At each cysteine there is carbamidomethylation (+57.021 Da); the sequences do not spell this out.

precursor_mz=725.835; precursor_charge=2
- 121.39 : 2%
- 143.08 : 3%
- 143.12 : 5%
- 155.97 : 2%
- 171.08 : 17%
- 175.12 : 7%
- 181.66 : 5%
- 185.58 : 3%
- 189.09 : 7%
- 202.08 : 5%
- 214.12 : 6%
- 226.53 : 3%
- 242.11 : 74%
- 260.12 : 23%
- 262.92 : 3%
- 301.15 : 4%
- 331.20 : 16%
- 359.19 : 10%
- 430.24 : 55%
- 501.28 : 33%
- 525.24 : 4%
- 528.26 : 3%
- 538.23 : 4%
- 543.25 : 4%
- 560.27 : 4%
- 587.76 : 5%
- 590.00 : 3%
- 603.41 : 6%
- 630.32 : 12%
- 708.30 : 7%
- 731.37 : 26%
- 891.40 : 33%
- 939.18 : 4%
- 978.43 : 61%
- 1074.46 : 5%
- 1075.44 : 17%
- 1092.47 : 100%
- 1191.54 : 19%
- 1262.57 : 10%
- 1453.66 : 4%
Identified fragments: 175.12 = y1, 430.24 = y4, 501.28 = y5, 630.32 = y6, 731.37 = y7, 891.40 = y8, 978.43 = y9, 1092.47 = y10, 1191.54 = y11, 1262.57 = y12, 189.09 = b2, 260.12 = b3, 359.19 = b4, 560.27 = b6, 1074.46 = y10-H2O, 1075.44 = y10-NH3, 538.23 = y10-NH3 2+, 587.76 = y11-NH3 2+, 171.08 = b2-H2O, 242.11 = b3-H2O, 331.20 = a4, 202.08 = internal NS, 214.12 = internal VN, 301.15 = internal VNS
Candidate peptides:
1. STAVNSCTEAPASR [very strong]
Elemental formula: C56H95N19O24S | Calculated mass: 1449.6518 Da | Bonds covered: 10 of 13 | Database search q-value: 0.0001 | Protein match: carbonic anhydrase (Rv3273, P96878) | Residues: 10-23 | Taxon: Mycobacterium tuberculosis | Observed mass: 1449.655 Da | Stretches of unproven order: S1-T2, P11-S13

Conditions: Sampled organism(s): Mycobacterium tuberculosis H37Rv. Proteins were subjected to digestion with trypsin. Spectra from Orbitrap Eclipse.